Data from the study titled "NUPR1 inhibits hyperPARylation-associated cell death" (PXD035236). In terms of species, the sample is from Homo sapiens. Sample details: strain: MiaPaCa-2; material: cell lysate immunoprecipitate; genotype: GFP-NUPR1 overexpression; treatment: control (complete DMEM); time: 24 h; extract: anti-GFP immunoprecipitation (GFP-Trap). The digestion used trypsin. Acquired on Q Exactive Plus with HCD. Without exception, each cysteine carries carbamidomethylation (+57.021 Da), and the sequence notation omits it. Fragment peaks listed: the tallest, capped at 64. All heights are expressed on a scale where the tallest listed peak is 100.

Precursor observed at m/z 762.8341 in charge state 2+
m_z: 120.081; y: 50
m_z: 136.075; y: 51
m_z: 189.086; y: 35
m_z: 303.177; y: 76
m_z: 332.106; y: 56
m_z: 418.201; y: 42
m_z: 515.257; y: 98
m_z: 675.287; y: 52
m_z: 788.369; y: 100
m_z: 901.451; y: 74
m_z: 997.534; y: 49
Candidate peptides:
1. SEDYELLCPN(+0.98)GAR (98%)
PTMs: deamidation on N10; Molecular formula: C63H97N17O25S; Error: -1.7 ppm; Bond coverage: 7 of 12; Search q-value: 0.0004; Protein: Melanotransferrin (MELTF, P08582); Taxon: Homo sapiens; Neutral mass: 1523.654 Da; Order not shown by the fragments: S1-D3, Y4-E5, G11-R13
Peak annotations: y7 788.369; y5 515.257; y3 303.177; y8 901.451; b3 332.106; y6 675.287; imm. Y 136.075; y4 418.201; a2 189.086